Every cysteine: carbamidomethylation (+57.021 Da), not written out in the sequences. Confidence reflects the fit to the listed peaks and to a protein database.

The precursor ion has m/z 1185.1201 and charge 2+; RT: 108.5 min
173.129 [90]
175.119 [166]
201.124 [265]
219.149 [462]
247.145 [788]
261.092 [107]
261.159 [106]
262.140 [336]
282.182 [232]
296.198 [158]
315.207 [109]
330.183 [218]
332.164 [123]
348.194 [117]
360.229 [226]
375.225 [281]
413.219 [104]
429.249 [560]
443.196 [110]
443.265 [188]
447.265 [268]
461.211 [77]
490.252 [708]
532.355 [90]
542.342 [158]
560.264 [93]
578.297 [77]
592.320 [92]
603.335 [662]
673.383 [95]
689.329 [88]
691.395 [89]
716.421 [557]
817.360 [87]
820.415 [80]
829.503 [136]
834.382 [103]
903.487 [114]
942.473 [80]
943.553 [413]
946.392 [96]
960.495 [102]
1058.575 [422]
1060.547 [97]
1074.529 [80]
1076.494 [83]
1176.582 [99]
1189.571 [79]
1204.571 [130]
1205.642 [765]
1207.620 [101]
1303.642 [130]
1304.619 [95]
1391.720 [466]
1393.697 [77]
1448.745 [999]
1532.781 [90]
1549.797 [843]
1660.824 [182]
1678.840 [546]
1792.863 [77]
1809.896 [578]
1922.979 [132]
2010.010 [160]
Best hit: VFLSLMETGWFDNLLLDIDK
Match probability: 0.99
Modified residues: none; Formula: C111H169N23O32S; Calculated monoisotopic mass: 2368.2025 Da; Precursor error: +9.8 ppm; Backbone bonds with an ion: 17 of 19; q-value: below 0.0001; Measured neutral mass: 2368.226 Da
Peak annotations: y2 (262.140), y3 (375.225), y4 (490.252), y5 (603.335), y6 (716.421), y7 (829.503), y8 (943.553), y9 (1058.575), y10 (1205.642), y11 (1391.720), y12 (1448.745), y13 (1549.797), y14 (1678.840), y15 (1809.896), y16 (1922.979), y17 (2010.010), b2 (247.145), b3 (360.229), b4 (447.265), b6 (691.395), y13-NH3 (1532.781), y14-H2O (1660.824), y15-NH3 (1792.863), b4-H2O (429.249), b5-H2O (542.342), b6-H2O (673.383), b9-H2O (960.495), a2 (219.149), parent-NH3²⁺ (1176.582), internal-LS-CO (173.129), internal-LS (201.124), internal-ME (261.092), internal-FL (261.159), internal-FLS-H2O (330.183), internal-SLM (332.164), internal-FLS (348.194), internal-SLME (461.211)

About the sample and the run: The specimen is from Homo sapiens. Conditions of this sample: material: anti-Flag immunoprecipitate from whole-cell lysate; extract: Flag affinity pull-down, SDS-PAGE gel bands. Digestion enzyme: trypsin. Setup: Q Exactive HF, HCD.